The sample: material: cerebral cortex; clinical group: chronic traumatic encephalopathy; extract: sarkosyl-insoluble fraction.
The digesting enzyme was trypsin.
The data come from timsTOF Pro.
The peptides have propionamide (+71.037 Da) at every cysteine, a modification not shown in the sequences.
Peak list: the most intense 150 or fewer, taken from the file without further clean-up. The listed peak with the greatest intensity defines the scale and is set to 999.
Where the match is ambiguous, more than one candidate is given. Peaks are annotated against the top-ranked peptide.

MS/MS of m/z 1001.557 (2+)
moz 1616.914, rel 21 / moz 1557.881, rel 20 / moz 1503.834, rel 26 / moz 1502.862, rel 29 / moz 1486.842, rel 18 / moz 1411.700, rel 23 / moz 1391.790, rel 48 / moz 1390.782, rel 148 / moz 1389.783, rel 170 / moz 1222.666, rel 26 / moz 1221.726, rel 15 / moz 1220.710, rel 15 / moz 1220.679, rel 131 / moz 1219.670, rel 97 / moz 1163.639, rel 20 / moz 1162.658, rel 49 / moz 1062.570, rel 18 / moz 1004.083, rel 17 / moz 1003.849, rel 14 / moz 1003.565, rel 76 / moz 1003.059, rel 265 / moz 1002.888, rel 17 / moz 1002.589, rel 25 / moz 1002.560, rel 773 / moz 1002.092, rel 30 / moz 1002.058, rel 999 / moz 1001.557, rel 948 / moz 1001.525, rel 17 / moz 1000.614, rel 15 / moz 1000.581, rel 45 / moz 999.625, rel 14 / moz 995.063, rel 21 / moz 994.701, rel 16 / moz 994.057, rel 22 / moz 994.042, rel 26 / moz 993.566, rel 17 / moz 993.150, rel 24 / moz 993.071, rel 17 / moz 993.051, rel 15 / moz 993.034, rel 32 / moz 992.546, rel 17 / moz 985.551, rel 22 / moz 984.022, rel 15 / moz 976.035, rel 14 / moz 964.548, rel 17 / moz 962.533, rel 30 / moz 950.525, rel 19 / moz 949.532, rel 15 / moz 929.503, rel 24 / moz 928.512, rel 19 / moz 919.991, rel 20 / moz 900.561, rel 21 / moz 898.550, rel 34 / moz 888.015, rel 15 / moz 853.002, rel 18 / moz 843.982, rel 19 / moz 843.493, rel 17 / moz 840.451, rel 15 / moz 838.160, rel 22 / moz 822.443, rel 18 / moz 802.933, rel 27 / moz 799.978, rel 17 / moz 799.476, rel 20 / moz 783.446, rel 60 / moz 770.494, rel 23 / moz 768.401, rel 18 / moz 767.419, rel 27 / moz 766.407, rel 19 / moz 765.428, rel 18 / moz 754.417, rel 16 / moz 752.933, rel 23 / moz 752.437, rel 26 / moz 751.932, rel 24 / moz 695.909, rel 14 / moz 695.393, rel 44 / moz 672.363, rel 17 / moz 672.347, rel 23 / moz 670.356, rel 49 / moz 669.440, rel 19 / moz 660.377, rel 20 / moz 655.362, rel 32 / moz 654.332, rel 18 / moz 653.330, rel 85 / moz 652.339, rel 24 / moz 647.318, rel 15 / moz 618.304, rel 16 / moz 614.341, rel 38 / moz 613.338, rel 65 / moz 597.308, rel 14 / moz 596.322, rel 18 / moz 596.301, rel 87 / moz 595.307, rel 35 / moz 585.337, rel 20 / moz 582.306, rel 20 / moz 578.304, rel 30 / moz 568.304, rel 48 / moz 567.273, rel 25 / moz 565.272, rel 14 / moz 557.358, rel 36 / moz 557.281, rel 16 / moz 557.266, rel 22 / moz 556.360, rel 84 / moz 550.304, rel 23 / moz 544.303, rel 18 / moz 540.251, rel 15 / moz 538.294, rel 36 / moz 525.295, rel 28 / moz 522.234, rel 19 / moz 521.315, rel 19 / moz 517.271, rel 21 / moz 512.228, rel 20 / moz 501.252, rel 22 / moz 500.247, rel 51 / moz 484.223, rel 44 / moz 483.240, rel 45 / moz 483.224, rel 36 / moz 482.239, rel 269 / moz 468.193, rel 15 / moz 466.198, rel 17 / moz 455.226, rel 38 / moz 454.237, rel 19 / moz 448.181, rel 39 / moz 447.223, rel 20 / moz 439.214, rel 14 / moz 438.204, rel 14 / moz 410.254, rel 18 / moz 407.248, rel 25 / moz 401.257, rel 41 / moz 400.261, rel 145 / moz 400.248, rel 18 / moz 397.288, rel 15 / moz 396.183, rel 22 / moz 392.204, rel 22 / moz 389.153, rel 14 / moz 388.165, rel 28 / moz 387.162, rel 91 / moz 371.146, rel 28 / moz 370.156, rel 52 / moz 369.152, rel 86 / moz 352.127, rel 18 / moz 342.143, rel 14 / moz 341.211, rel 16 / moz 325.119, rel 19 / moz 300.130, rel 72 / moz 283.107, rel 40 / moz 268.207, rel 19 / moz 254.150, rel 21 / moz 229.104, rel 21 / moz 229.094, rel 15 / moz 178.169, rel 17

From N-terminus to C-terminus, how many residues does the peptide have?
Residues: 19.

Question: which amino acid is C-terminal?
Lysine, symbol K.

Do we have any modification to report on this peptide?
No.

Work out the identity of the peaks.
{"229.094": "b2", "254.150": "int PGV", "283.107": "b3-NH3", "300.130": "b3", "369.152": "b4-H2O", "387.162": "b4", "388.165": "b4 M+1", "400.261": "y4", "410.254": "int RPGV", "482.239": "b5-H2O", "483.224": "b5-NH3", "483.240": "b5-H2O M+1", "500.247": "b5", "501.252": "b5 M+1", "556.360": "y5", "557.358": "y5 M+1", "585.337": "a6", "596.301": "b6-NH3", "597.308": "b6-NH3 M+1", "613.338": "b6", "614.341": "b6 M+1", "652.339": "b7-H2O", "653.330": "b7-NH3", "654.332": "b7-NH3 M+1", "669.440": "y6", "670.356": "b7", "695.393": "y13^2+", "751.932": "y14^2+", "752.437": "y14^2+ M+1", "752.933": "y14^2+ M+2", "765.428": "b8-H2O", "766.407": "b8-NH3", "770.494": "y7", "783.446": "b8", "799.476": "y15-H2O^2+", "799.978": "y15-H2O^2+ M+1", "822.443": "b9-H2O", "840.451": "b9", "843.493": "y16-NH3^2+", "898.550": "y8", "919.991": "b18-NH3^2+", "928.512": "b18^2+", "992.546": "parent-H2O^2+", "993.034": "parent-NH3^2+", "993.051": "parent-H2O^2+ M+1", "1001.557": "parent^2+", "1002.058": "parent^2+ M+1", "1002.560": "parent^2+ M+2", "1003.059": "parent^2+ M+3", "1162.658": "y10", "1219.670": "y11", "1220.679": "y11 M+1", "1389.783": "y13", "1390.782": "y13 M+1", "1391.790": "y13 M+2", "1502.862": "y14"}

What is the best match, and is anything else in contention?
1. NNASLIGLGYTQTLRPGVK [99%]

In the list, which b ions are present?
b2, b3, b4, b5, b6, b7, b8, b9 and b18.